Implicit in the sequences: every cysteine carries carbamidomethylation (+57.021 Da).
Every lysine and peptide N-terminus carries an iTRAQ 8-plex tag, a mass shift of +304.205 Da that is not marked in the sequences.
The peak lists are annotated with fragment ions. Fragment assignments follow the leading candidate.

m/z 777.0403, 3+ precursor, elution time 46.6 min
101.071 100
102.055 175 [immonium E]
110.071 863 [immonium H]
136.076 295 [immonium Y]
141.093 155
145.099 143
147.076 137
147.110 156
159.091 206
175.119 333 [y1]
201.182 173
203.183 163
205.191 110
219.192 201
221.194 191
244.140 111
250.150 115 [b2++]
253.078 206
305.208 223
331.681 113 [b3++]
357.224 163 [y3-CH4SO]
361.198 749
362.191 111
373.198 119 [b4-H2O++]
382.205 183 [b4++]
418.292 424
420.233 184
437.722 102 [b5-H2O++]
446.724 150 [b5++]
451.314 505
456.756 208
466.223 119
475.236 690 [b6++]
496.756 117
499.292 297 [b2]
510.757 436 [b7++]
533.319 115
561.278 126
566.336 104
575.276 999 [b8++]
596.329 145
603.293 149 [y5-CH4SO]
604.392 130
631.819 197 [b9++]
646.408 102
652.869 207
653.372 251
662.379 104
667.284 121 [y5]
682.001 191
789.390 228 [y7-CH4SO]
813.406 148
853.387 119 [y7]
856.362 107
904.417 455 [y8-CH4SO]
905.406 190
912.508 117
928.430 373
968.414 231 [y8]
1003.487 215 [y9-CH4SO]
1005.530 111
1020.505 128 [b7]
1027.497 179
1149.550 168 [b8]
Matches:
1) GHYTEGAELVDSVMDVM[Oxidation]R | likely
2) GHYTEGAELVDSVM[Oxidation]DVMR | long shot
The fragments leave the site open.
Organism: Penaeus vannamei | Measured neutral mass: 2328.099 Da

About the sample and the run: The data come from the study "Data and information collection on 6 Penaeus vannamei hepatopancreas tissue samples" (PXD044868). Biological source: Penaeus vannamei. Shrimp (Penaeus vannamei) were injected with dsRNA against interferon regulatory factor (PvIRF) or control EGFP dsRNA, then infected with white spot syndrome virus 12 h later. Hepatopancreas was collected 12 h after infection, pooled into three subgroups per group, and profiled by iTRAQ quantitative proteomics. Experimental condition: material: hepatopancreas; treatment: white spot syndrome virus infection; time: 12 h post infection. Enzymatic digestion was performed using trypsin. Mass spectrometer used: Q Exactive HF.